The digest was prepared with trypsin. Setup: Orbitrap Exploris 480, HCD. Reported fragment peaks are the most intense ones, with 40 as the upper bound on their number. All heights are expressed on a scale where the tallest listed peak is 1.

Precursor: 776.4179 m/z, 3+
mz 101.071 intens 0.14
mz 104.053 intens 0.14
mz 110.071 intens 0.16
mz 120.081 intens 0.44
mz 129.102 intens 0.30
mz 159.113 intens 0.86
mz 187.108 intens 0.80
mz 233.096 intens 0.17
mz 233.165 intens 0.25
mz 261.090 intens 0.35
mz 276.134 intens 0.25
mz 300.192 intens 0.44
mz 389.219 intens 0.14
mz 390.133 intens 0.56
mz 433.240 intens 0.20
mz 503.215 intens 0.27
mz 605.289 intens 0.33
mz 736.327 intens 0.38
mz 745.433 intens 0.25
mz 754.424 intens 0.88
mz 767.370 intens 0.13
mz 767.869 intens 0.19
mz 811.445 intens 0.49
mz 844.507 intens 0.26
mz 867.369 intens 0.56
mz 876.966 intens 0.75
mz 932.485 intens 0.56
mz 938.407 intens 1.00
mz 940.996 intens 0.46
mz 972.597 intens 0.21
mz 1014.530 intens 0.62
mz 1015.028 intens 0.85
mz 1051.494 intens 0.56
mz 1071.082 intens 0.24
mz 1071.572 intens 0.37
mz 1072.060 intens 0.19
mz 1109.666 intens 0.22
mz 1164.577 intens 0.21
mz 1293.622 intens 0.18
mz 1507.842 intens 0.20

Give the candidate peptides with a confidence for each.
SVLFQMNPETAHKVTLWGLR [0.99]

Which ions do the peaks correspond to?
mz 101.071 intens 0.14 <Imm-Q>
mz 104.053 intens 0.14 <Imm-M>
mz 110.071 intens 0.16 <Imm-H>
mz 120.081 intens 0.44 <Imm-F>
mz 129.102 intens 0.30 <unknown>
mz 159.113 intens 0.86 <a2>
mz 187.108 intens 0.80 <b2>
mz 233.096 intens 0.17 <unknown>
mz 233.165 intens 0.25 <unknown>
mz 261.090 intens 0.35 <unknown>
mz 276.134 intens 0.25 <int. FQ>
mz 300.192 intens 0.44 <b3>
mz 389.219 intens 0.14 <int. LFQ>
mz 390.133 intens 0.56 <unknown>
mz 433.240 intens 0.20 <unknown>
mz 503.215 intens 0.27 <unknown>
mz 605.289 intens 0.33 <unknown>
mz 736.327 intens 0.38 <unknown>
mz 745.433 intens 0.25 <y6>
mz 754.424 intens 0.88 <y13 2+>
mz 767.370 intens 0.13 <unknown>
mz 767.869 intens 0.19 <unknown>
mz 811.445 intens 0.49 <y14 2+>
mz 844.507 intens 0.26 <y7>
mz 867.369 intens 0.56 <unknown>
mz 876.966 intens 0.75 <y15 2+>
mz 932.485 intens 0.56 <y16-NH3 2+>
mz 938.407 intens 1.00 <unknown>
mz 940.996 intens 0.46 <y16 2+>
mz 972.597 intens 0.21 <y8>
mz 1014.530 intens 0.62 <y17 2+>
mz 1015.028 intens 0.85 <y17 2+ isotope>
mz 1051.494 intens 0.56 <unknown>
mz 1071.082 intens 0.24 <unknown>
mz 1071.572 intens 0.37 <unknown>
mz 1072.060 intens 0.19 <unknown>
mz 1109.666 intens 0.22 <y9>
mz 1164.577 intens 0.21 <unknown>
mz 1293.622 intens 0.18 <unknown>
mz 1507.842 intens 0.20 <y13>
Probable second peptide in the scan: MEELLAMMGDGTQK, 2+, precursor 777.36. Ions: b2 261.090, b3 390.133, y4 433.240, b4 503.215, y6 605.289, y7 736.327, y8 867.369, y9 938.407, y10 1051.494, y11 1164.577, y12 1293.622